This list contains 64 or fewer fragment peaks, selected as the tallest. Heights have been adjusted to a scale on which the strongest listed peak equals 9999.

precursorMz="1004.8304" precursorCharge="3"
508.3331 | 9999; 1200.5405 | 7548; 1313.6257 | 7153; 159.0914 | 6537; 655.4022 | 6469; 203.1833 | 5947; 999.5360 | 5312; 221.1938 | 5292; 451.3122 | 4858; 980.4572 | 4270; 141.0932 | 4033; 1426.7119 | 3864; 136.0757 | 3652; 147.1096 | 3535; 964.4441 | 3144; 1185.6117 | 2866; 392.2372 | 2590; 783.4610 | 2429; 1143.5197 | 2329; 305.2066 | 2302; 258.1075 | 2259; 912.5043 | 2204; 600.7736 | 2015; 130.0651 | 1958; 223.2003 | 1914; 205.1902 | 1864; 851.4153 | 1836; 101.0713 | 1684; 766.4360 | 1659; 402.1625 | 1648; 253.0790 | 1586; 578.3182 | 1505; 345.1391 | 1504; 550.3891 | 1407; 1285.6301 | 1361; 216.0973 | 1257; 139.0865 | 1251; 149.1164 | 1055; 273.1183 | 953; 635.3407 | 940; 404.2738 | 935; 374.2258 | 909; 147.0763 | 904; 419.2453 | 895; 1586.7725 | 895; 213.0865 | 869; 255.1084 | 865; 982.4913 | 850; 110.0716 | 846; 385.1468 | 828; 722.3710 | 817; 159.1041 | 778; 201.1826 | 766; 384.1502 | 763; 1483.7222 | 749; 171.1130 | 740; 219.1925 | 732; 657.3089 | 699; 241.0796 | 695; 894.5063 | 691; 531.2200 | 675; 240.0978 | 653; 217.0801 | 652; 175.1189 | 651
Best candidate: (+304.21)-SWGSEEYGLIGSQEWSEQFGK(+304.21)
Est. probability: 99%
Next best: none found
PTMs: an iTRAQ 8-plex tag on the N-terminus and an iTRAQ 8-plex tag on K21 | Share of listed intensity explained: 64% | Backbone bonds with an ion: 18 of 20 | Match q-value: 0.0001 | Protein's organism: Penaeus vannamei | Order not fixed by the main ion series: S12-E14
Fragment annotation:
101.0713 → Q immonium
136.0757 → Y immonium
159.0914 → W immonium
171.1130 → int. GL
216.0973 → int. SQ
217.0801 → int. SE
240.0978 → int. QE-H2O
255.1084 → int. GSQ-H2O
258.1075 → int. QE
273.1183 → int. GSQ
345.1391 → int. SQE
392.2372 → b1
451.3122 → y1
508.3331 → y2
531.2200 → int. SQEW
578.3182 → b2
635.3407 → b3
655.4022 → y3
722.3710 → b4
766.4360 → y4-NH3
783.4610 → y4
851.4153 → b5
912.5043 → y5
980.4572 → b6
999.5360 → y6
1143.5197 → b7
1185.6117 → y7
1200.5405 → b8
1285.6301 → a9
1313.6257 → b9
1426.7119 → b10
1483.7222 → b11
1586.7725 → y11

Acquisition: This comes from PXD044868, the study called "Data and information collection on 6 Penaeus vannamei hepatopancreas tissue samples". Derived from Penaeus vannamei. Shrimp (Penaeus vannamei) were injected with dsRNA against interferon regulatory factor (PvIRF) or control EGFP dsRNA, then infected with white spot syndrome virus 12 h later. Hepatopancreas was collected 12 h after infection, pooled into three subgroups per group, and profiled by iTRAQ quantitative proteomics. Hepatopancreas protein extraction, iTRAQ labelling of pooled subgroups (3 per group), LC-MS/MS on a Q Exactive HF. Sample details: material: hepatopancreas; treatment: white spot syndrome virus infection; time: 12 h post infection. Peptides were generated by digestion with trypsin. Data were collected on Q Exactive HF.